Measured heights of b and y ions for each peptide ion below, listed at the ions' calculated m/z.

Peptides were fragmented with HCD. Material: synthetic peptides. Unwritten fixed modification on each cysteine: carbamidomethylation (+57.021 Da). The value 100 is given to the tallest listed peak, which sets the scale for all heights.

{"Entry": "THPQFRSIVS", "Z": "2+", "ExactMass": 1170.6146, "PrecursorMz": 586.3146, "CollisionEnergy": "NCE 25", "mz_array": [205.118,239.114,467.261,484.259,533.793,535.791,708.404,836.462,933.515], "intensity_array": [1,100,17,7,17,7,2,2,100], "label": ["y2","b2","y8++","b8++","b9++","y9++","y6","y7","y8"]}

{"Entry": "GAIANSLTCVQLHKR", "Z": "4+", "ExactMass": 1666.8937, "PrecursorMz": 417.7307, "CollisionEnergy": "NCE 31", "mz_array": [129.066,175.119,220.640,242.150,303.214,313.187,390.746,427.230,440.273,470.761,514.262,521.285,553.357,621.343,678.364,681.415,713.883,780.484,940.515,1041.562], "intensity_array": [22,29,2,12,19,3,17,2,33,49,12,100,34,13,5,53,6,37,12,12], "label": ["b2","y1","y3++","b3","y2","b4","y6++","b5","y3","y7++","b6","y8++","y4","y10++","y11++","y5","y12++","y6","y7","y8"]}

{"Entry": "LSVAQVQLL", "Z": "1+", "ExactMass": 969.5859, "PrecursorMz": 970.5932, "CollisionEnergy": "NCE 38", "mz_array": [132.102,201.123,245.186,300.192,371.229,373.245,499.287,598.356,726.414], "intensity_array": [31,79,13,90,100,5,49,21,3], "label": ["y1","b2","y2","b3","b4","y3","b5","b6","b7"]}

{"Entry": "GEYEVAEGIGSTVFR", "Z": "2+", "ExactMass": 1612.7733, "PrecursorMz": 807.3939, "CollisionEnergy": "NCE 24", "mz_array": [175.119,187.071,322.187,350.135,421.256,479.177,522.303,568.309,578.246,609.336,632.830,649.283,666.357,714.362,778.325,779.441,835.347,836.462,948.431,965.505,1005.452,1036.542,1092.484,1135.611,1264.653,1427.717], "intensity_array": [6,9,14,22,6,40,10,2,28,19,2,21,100,6,17,18,12,81,14,51,4,91,1,27,8,1], "label": ["y1","b2","y2","b3","y3","b4","y4","y11++","b5","y5","y12++","b6","y6","y13++","b7","y7","b8","y8","b9","y9","b10","y10","b11","y11","y12","y13"]}

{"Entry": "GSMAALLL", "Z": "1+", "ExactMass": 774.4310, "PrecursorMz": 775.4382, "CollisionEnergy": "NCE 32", "mz_array": [145.061,245.186,276.101,347.138,358.270,418.175,531.260,644.344], "intensity_array": [3,25,31,66,2,100,48,7], "label": ["b2","y2","b3","b4","y3","b5","b6","b7"]}

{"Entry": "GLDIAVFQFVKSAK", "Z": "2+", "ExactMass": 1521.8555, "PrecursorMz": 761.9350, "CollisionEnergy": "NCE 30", "mz_array": [147.113,171.113,218.150,286.140,305.182,399.224,433.277,470.261,477.774,527.308,532.345,562.827,569.329,619.369,679.414,716.398,733.424,807.472,844.456,954.541,991.525,1053.609,1090.593,1305.720,1376.757], "intensity_array": [18,3,9,15,27,8,25,32,2,5,14,2,16,3,26,6,9,27,4,100,4,81,4,3,4], "label": ["y1","b2","y2","b3","y3","b4","y4","b5","y8++","y9++","y5","y10++","b6","y11++","y6","b7","y13++","y7","b8","y8","b9","y9","b10","b12","b13"]}

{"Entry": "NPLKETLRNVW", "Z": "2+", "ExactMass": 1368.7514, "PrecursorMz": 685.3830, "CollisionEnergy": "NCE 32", "mz_array": [205.097,212.103,304.166,325.187,453.282,476.782,523.293,533.804,574.310,579.835,582.325,583.338,628.362,683.372,687.394,788.441,796.456,917.484,952.557,1045.579,1066.600,1158.663,1165.669,1255.716], "intensity_array": [11,22,3,41,4,5,18,10,13,10,6,18,40,2,11,40,1,100,3,84,3,18,2,2], "label": ["y1","b2","y2","b3","b4","b8++","y8++","b9++","y4","y9++","b5","b10++","y10++","b6","y5","y6","b7","y7","b8","y8","b9","y9","b10","y10"]}

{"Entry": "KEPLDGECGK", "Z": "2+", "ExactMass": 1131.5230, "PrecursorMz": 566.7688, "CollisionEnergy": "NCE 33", "mz_array": [147.113,204.134,258.145,364.165,438.200,550.229,665.256,778.340,875.393,986.425,1004.435], "intensity_array": [7,3,8,13,26,18,30,14,100,8,8], "label": ["y1","y2","b2","y3","y8++","y5","y6","y7","y8","b9","y9"]}

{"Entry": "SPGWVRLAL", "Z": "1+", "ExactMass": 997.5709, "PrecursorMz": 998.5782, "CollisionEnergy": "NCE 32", "mz_array": [185.092,242.114,428.193,472.324,527.261,571.393,683.362,796.446,814.493,867.484,911.546], "intensity_array": [8,24,42,23,39,16,100,25,54,45,14], "label": ["b2","b3","b4","y4","b5","y5","b6","b7","y7","b8","y8"]}

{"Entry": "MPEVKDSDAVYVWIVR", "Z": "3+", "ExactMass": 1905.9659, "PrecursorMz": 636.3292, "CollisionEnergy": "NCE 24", "mz_array": [175.119,274.187,287.179,336.713,358.143,387.271,418.245,451.700,457.212,467.779,487.218,536.753,573.351,585.307,618.284,667.818,672.419,725.888,760.858,787.365,817.400,835.482,839.944,888.470,902.392,934.551,973.430,1005.588,1072.498,1235.561,1334.630], "intensity_array": [10,9,6,10,3,21,19,3,4,3,17,46,100,4,53,15,65,3,7,2,4,86,13,44,4,6,32,3,36,13,6], "label": ["y1","y2","y4++","y5++","b3","y3","y6++","b8++","b4","y7++","b9++","b10++","y4","b5","b11++","b12++","y5","y12++","b13++","b7","b14++","y6","y14++","y15++","b8","y7","b9","y8","b10","b11","b12"]}